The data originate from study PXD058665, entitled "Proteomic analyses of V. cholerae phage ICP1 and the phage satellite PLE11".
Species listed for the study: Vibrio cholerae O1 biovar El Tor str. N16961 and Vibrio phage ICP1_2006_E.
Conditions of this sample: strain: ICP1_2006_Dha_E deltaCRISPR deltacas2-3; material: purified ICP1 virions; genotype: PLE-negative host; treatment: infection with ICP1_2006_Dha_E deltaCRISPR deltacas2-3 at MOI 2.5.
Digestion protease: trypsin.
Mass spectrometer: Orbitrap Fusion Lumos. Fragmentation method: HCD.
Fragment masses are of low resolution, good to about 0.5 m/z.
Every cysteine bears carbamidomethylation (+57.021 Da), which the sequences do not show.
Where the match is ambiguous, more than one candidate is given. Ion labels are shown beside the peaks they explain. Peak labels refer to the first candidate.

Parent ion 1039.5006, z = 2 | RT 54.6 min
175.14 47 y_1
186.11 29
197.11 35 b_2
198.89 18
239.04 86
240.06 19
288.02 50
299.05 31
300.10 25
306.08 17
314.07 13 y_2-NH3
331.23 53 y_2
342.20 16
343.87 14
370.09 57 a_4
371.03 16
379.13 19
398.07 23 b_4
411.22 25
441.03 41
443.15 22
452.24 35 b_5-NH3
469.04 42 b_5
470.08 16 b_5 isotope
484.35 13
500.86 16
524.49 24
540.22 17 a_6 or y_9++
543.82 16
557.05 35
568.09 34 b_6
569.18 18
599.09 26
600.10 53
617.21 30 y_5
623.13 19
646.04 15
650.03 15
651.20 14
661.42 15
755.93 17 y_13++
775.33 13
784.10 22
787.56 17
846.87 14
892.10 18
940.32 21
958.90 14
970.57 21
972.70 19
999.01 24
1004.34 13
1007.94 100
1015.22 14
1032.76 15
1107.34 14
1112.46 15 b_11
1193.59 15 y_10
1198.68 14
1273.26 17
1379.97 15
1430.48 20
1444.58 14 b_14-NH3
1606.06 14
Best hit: VPSNAVVMSNLM[Oxidation]SDGNDRR (confidence 0.75); or VPSNAVVM[Oxidation]SNLMSDGNDRR (confidence 0.25)